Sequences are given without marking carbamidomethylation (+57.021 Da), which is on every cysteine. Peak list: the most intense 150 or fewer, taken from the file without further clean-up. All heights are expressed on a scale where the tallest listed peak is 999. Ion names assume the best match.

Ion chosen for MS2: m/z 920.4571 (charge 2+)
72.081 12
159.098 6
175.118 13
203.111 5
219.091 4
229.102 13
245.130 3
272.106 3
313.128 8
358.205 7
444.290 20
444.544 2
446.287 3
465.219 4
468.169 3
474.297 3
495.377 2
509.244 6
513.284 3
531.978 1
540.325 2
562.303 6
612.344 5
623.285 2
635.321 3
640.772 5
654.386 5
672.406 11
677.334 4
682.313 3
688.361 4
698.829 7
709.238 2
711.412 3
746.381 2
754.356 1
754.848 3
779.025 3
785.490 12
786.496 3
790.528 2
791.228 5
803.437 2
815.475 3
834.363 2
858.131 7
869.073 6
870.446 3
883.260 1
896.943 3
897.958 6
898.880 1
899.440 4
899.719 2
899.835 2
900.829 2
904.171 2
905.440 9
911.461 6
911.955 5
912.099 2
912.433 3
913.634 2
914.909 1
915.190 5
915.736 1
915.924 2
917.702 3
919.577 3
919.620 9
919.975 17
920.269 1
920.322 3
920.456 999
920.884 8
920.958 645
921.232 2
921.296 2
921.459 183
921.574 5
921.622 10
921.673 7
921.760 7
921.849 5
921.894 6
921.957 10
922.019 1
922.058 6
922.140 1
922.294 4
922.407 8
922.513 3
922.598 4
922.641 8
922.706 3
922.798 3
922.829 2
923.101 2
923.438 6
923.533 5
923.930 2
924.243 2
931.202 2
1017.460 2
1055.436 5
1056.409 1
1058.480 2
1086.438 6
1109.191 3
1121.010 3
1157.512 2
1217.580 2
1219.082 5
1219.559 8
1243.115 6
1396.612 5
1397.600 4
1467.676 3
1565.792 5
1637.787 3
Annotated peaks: no assignments
Sequences that fit: no peptide assigned
Neutral mass: 1838.900 Da

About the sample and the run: Enzymatic digestion was performed using trypsin. MS/MS fragmentation: CID.